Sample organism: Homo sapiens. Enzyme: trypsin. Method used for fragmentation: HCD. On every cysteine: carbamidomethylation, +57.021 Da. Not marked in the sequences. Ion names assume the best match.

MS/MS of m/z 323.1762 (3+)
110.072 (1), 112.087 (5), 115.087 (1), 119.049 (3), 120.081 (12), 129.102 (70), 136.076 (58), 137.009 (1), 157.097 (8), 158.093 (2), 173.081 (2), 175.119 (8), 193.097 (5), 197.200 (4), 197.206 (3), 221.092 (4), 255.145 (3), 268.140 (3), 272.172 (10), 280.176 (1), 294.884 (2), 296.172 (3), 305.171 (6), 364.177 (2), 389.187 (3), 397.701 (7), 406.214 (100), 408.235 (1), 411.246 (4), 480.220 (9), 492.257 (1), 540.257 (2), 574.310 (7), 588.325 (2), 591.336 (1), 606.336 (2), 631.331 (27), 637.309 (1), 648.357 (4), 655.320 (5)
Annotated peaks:
y1 175.119
y2 272.172
y4 591.336
y4^2 296.172
y5 648.357
y6^2 406.214
b2 157.097
y1-NH3 158.093
y2-NH3 255.145
y3-NH3 411.246
y4-NH3 574.310
y5-NH3 631.331
y6-NH3^2 397.701
a2 129.102
int YG-CO 193.097
int YG 221.092
int YGYR 540.257
imm. R-NH3 112.087
imm. Y 136.076
Leading candidate: GVYGYRPR
Posterior probability: 0.99
Modifications: none
Molecular formula: C44H66N14O11
Precursor mass error: +3.3 ppm
Share of listed intensity explained: 83%
Bonds covered: 5 of 7
Protein match: 2-oxoadipate dehydrogenase complex component E1 (DHTKD1, Q96HY7)
Residues: 29-36
Taxon: Homo sapiens
Neutral mass: 966.507 Da
Residues the ladder does not order: G1-V2, Y5-R6